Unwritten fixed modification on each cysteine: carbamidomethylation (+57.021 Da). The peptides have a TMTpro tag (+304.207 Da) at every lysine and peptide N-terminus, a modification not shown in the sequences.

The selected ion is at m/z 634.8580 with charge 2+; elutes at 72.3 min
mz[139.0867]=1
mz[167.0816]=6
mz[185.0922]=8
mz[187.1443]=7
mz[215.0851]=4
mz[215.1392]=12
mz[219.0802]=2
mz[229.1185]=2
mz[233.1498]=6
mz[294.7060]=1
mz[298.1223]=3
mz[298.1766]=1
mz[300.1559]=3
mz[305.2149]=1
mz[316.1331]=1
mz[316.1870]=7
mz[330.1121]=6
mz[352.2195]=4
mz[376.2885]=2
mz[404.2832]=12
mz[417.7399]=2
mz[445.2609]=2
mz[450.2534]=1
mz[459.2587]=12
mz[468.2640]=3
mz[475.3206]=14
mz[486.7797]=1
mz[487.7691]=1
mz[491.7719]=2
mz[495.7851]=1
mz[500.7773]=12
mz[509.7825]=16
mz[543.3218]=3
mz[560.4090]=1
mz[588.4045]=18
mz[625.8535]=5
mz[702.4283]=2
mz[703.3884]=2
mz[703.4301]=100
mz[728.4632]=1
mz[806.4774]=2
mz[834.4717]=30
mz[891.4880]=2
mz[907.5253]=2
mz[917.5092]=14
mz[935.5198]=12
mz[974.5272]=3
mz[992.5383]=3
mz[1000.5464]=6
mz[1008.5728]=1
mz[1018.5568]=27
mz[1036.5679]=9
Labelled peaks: y2 233.1498, b1 404.2832, b2 475.3206, b3 588.4045, b4 703.4301, b5 834.4717, b6 935.5198, b7 1036.5679, y2-H2O 215.1392, y3-H2O 316.1870, b6-H2O 917.5092, b7-H2O 1018.5568, a1 376.2885, a3 560.4090, a5 806.4774, a6 907.5253, a7 1008.5728, precursor-H2O++ 625.8535, int(LD) 229.1185, int(ALD) 300.1559, tag ion 305.2149
Putative IDs: {"VALDMTTLT": "99%"}
PTMs: only the fixed ones | Formula: C49[13C]7H98N10[15N]2O18S | Calculated monoisotopic mass: 1267.7018 Da | Precursor error: -0.3 ppm | Bonds covered: 7 of 8 | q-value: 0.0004 | Protein match: 26S proteasome regulatory subunit 10B (Psmc6, P62334) | Observed mass: 1267.701 Da

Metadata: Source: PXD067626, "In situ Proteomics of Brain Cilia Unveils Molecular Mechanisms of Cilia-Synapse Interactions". Species of origin: Mus musculus. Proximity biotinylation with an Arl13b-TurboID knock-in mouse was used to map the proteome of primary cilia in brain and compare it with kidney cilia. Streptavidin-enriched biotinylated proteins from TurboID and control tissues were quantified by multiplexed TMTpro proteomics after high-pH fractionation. Streptavidin bead enrichment of biotinylated proteins, on-bead trypsin digestion, TMTpro labelling, pooling, high-pH reversed-phase fractionation (6 or 12 fractions); nanoLC on Accucore C18 with FAIMS on Orbitrap Exploris 480 or Ascend, HCD MS2. Experimental condition: extract: streptavidin-enriched biotinylated proteins; fraction: fraction 6. The proteins were cleaved with trypsin. Peptide fragmentation: HCD.